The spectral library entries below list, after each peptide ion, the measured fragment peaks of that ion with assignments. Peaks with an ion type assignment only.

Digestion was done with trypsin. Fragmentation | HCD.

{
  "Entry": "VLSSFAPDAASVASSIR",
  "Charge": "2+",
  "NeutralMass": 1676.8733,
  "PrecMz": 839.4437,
  "mz_array": [120.081, 143.118, 171.114, 175.120, 185.166, 201.125, 207.114, 213.088, 213.161, 219.115, 235.108, 282.183, 284.127, 300.193, 304.131, 306.145, 322.141, 355.165, 369.214, 393.175, 403.200, 462.268, 533.306, 537.286, 632.374, 719.407, 790.443, 861.482, 976.508, 1055.547, 1073.564, 1144.600, 1291.664, 1378.709, 1465.736],
  "intensity_array": [14, 2, 2, 9, 19, 4, 2, 2, 16, 3, 3, 3, 3, 3, 11, 3, 8, 3, 3, 10, 3, 3, 5, 6, 3, 8, 7, 19, 7, 3, 100, 30, 9, 5, 11],
  "assignment": ["imm(F)", "internal VA-CO", "internal VA", "y1", "a2", "internal LS", "internal SF-CO", "internal PD", "b2", "internal FA", "internal SF", "b3-H2O", "internal APD", "b3", "internal SSF-H2O", "internal SFA", "internal SSF", "internal APDA", "b4-H2O", "internal SSFA", "internal SFAP", "y4", "y5", "y11++", "y6", "y7", "y8", "y9", "y10", "y11-H2O", "y11", "y12", "y13", "y14", "y15"]
}
How sure: high